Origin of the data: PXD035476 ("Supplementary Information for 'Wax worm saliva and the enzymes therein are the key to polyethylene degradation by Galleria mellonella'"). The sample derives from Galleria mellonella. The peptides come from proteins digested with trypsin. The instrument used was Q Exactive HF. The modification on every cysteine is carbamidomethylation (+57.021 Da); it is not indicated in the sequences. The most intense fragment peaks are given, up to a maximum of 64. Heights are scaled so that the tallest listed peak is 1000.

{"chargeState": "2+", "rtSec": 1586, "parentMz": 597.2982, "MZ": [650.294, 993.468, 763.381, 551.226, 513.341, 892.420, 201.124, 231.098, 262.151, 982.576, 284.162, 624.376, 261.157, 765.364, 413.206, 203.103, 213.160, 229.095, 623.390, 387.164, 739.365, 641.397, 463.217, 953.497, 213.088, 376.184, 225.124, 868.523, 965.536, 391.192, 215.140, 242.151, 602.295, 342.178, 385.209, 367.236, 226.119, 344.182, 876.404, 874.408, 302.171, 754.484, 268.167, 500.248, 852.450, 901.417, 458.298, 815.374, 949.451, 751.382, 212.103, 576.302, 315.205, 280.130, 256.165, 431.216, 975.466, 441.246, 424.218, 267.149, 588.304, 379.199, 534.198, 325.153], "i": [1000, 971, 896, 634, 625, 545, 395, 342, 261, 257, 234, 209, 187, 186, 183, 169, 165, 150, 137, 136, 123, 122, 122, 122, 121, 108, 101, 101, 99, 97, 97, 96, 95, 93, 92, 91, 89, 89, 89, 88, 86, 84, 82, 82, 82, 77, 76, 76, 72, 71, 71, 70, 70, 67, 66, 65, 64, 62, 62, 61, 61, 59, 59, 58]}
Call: SLTEIVCESR
Match confidence: 99%
Monoisotopic mass: 1192.5758 Da
Explained intensity: 56%
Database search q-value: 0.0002
Protein match: Laminin subunit beta-1 (LOC113523401, A0A6J1X9Q1)
Location: 192-201
Fragment assignments:
201.124,b2
203.103,internal-TE-CO
213.088,internal-TE-H2O
215.140,internal-LT
231.098,internal-TE
262.151,y2
284.162,b3-H2O
302.171,b3
344.182,internal-LTE
391.192,y3
413.206,b4-H2O
431.216,b4
534.198,y4-NH3
551.226,y4
650.294,y5
763.381,y6
874.408,y7-H2O
892.420,y7
975.466,y8-H2O
993.468,y8
Probable co-eluting peptide: LVNNIQPGLVK/2 at m/z 597.87, with b2 213.160, b4 441.246, y5 513.341, y6 641.397, y7 754.484, y8 868.523, y9 982.576